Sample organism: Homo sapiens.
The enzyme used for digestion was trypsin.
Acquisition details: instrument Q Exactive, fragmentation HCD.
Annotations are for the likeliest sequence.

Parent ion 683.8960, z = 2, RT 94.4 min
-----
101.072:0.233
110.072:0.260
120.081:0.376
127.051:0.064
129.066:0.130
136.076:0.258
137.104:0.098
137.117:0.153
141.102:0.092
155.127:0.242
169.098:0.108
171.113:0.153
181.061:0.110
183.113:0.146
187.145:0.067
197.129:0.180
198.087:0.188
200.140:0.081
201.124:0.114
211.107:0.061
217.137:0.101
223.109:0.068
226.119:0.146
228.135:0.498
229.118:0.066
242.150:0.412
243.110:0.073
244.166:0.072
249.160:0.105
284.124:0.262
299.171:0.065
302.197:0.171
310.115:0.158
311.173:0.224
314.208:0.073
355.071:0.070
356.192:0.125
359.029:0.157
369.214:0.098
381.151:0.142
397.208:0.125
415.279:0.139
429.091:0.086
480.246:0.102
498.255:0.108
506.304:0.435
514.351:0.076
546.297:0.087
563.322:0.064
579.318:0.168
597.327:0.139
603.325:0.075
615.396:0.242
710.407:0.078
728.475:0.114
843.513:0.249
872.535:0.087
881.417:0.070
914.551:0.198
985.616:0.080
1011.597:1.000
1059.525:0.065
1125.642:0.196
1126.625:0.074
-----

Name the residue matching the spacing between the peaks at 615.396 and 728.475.
The difference is 113.079, which corresponds to leucine or isoleucine (L/I), residue mass 113.084.

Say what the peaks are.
{"101.07": "a2", "120.08": "immonium F", "129.07": "b2", "137.12": "y1-H2O", "141.10": "int PA-CO", "155.13": "y1", "169.10": "int PA", "183.11": "int TV-H2O", "200.14": "int LN-CO", "201.12": "int TV", "228.14": "int LN", "229.12": "int DI", "242.15": "b3", "284.12": "int PAD", "299.17": "int ALN", "302.20": "y2", "314.21": "int ITV", "356.19": "b4", "397.21": "int PADI", "415.28": "y3", "498.26": "int PADIT", "506.30": "y9^2", "514.35": "y4", "563.32": "y10^2", "597.33": "int PADITV", "615.40": "y5", "728.48": "y6", "843.51": "y7", "914.55": "y8", "1011.60": "y9", "1125.64": "y10"}

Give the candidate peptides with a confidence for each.
1. GALNPADITVLFK[+8.0142], very high